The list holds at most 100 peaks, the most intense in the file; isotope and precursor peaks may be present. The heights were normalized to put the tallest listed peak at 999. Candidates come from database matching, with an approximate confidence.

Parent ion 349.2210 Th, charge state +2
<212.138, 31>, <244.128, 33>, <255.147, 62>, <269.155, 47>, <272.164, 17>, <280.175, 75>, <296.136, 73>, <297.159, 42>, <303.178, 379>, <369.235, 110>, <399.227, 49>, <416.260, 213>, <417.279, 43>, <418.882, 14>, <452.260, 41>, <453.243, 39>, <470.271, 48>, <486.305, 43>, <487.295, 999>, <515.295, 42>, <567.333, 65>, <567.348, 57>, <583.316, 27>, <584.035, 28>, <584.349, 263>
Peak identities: 303.178 [y3 +GAR] | 416.260 [y4 +L] | 487.295 [y5 +A] | 584.349 [y6 +P] | 399.227 [y4-NH3] | 470.271 [y5-NH3] | 567.333 [y6-NH3]
Sequence: LPALGAR
Confidence: near certain
Chemical formula: C31H56N10O8
Monoisotopic mass: 696.4283 Da
Error: -1.2 ppm
Explained intensity: 71%
Protein match: Aminomethyltransferase family protein (CCNA_00389, A0A0H3C3H4)
Position in protein: 120-126
Species: Caulobacter vibrioides

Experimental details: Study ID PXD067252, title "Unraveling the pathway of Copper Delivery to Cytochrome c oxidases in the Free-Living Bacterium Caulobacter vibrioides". Derived from Caulobacter vibrioides NA1000. The study examines how Caulobacter vibrioides delivers copper to its aa3-type and cbb3-type cytochrome c oxidases, including the roles of the FixI ATPase, the PccA chaperone, CtaG and the outer membrane receptor TccA. Label-free proteomics compared whole-cell proteomes of wild type and Cu-trafficking or oxidase mutants, and of cells grown aerobically or microaerobically in PYE medium. Experimental condition: strain: NA1000; material: whole cells. Proteolysis was carried out with trypsin. Analysis was carried out on timsTOF Pro.